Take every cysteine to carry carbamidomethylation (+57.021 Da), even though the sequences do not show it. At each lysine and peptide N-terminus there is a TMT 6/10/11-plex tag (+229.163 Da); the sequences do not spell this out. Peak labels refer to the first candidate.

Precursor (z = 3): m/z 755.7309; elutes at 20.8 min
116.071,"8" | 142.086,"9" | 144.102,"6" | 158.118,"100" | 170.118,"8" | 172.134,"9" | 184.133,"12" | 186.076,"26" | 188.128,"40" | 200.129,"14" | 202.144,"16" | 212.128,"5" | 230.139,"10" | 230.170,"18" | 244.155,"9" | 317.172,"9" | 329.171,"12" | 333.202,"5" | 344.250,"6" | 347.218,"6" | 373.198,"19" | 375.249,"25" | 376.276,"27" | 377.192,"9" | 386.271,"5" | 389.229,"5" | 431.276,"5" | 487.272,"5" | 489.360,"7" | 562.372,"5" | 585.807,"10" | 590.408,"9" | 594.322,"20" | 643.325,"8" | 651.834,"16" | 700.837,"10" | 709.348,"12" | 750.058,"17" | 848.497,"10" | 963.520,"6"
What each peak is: tag ion at 230.170; y1 at 376.276; b1 at 386.271; b7^2+ at 487.272; y2 at 489.360; b9-17^2+ at 585.807; y3 at 590.408; b9^2+ at 594.322; b10-17^2+ at 643.325; b10^2+ at 651.834; b11-17^2+ at 700.837; b11^2+ at 709.348; p-17^3+ at 750.058; y5 at 848.497; y6 at 963.520
Best candidate: RGETSGRVDDN(+0.98)EETIK
Chance of being right: 0.99
Other possibilities: -
Modified residues: deamidation on N11
Calculated mass: 2264.1650 Da
Mass error: +2.6 ppm
Backbone bonds with an ion: 8 of 15
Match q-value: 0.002
Protein: Adenylate kinase isoenzyme 1 (Ak1, Q9R0Y5)
Observed mass: 2264.171 Da
Order not shown by the fragments: G2-R7, V8-D9

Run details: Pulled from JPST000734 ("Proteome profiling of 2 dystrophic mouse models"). The sample material stems from Mus musculus. The sample: strain: C57BL/6 background; material: tibialis anterior muscle; health: mixed: healthy and Duchenne muscular dystrophy models; time: 16 weeks of age; multiplexed genotypes: wild type, mdx, mdx52 (3 mice each); fraction: IEF fraction 41. Proteolysis was carried out with trypsin. The mass spectrometer used was Q Exactive, with HCD as the fragmentation method.